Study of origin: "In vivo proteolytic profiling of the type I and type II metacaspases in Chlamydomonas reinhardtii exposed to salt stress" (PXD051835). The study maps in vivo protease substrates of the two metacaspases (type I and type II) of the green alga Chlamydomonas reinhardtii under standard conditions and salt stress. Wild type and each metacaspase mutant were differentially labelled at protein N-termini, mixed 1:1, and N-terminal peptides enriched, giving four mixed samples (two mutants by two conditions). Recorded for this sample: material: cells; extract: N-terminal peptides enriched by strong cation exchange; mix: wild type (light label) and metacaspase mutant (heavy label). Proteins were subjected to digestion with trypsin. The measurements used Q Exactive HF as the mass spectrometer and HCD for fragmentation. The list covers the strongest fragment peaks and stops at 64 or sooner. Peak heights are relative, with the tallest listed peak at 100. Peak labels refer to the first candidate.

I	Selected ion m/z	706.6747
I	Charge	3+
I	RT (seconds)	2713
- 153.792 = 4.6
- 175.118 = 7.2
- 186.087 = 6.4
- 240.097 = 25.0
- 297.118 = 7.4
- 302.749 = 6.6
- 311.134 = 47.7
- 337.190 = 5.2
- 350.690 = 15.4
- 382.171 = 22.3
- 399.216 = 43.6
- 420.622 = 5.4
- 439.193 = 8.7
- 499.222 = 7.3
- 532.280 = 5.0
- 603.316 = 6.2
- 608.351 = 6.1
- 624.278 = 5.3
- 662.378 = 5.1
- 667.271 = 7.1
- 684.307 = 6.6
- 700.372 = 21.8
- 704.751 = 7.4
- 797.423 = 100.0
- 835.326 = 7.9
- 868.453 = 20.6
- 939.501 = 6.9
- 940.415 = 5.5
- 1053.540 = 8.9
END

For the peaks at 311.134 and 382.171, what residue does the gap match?
A gap of 71.037 fits alanine (A), residue mass 71.037.

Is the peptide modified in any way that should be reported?
Yes. Modification(s): cyclisation to pyroglutamate on the N-terminus.

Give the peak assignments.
{"797.42": "y9", "311.13": "b3", "399.22": "y9^2", "240.10": "b2", "382.17": "b4", "700.37": "y8", "868.45": "y10", "350.69": "y8^2", "1053.54": "y12", "439.19": "b5", "175.12": "y1", "939.50": "y11", "186.09": "internal GQ", "603.32": "y7", "624.28": "b7", "532.28": "y6"}

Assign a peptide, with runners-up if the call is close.
[-17.0265]-QQAAGQGQGQQNAAPPAAASGAR
Probability correct: 0.99
Not ruled out: none

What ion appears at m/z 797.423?
m/z 797.423 is identified as y9, representing the last 9 residues (PPAAASGAR), charge 1+.

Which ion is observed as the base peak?
m/z 797.423 is labelled y9, which refers to the last 9 residues (PPAAASGAR), charge 1+.